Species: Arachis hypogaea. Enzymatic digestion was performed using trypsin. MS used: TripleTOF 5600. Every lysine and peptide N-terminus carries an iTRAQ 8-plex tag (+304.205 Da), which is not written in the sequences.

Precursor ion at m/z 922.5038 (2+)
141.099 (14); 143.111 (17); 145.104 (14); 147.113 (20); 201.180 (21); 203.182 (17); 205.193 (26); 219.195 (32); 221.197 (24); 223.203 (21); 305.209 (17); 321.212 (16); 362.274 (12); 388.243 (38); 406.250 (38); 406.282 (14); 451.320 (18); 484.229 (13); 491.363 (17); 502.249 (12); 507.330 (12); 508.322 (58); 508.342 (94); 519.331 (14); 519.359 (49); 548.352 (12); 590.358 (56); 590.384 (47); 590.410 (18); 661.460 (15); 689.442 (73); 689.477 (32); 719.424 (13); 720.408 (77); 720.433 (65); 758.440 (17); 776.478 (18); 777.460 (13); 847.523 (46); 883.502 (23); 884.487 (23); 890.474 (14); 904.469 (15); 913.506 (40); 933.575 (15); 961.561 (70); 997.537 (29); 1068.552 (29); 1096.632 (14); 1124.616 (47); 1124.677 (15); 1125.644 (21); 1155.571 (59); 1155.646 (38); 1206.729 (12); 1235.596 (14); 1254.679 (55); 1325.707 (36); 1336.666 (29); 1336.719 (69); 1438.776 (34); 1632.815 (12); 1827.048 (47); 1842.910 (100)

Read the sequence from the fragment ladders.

In neutral form, the 2+ precursor at m/z 922.5038 has a mass of 1842.993 Da.

y series read C-terminus first; origin at water plus a proton (19.018):
y1 451.320: +432.302 = K(+304.21)
y2 508.342: +57.022 = G
y4 720.408: +212.066 = possibly D + P (order not shown)
y ion 1068.552: +348.144 = a gap that this step does not resolve
y ion 1325.707: +257.155 = possibly R + T (order not shown)
y ion 1438.776: +113.069 = L/I
Step from the last y ion to MH+: 405.22 = T with the terminal +304.21

b ladder, read from the N-terminal end, beginning with a proton (1.007):
b ion 590.384: +589.377 = a gap that this step does not resolve
b ion 689.442: +99.058 = V
b ion 776.478: +87.036 = S
b ion 847.523: +71.045 = A
b ion 961.561: +114.038 = N
b ion 1124.616: +163.055 = Y

b 590.384 plus y 1325.707 differs from the neutral mass plus two protons by 71.08 = A

Sequence with mass gaps: TLAVSANY(212.066 Da)GK. Each L may be isoleucine.

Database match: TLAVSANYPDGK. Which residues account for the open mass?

The gap of 212.066 is PD, calculated 212.080.
Its calculated mass is 1843.030 Da, and the precursor gives 1842.993.

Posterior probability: 99%
Fragment ions: 451.320 = y1 | 508.342 = y2 | 590.384 = b3 | 661.460 = a4 | 689.442 = b4 | 720.408 = y4 | 776.478 = b5 | 847.523 = b6 | 913.506 = prec-H2O 2+ | 933.575 = a7 | 961.561 = b7 | 997.537 = y6 | 1068.552 = y7 | 1096.632 = a8 | 1124.616 = b8 | 1254.679 = y9 | 1325.707 = y10 | 1336.719 = b10 | 1438.776 = y11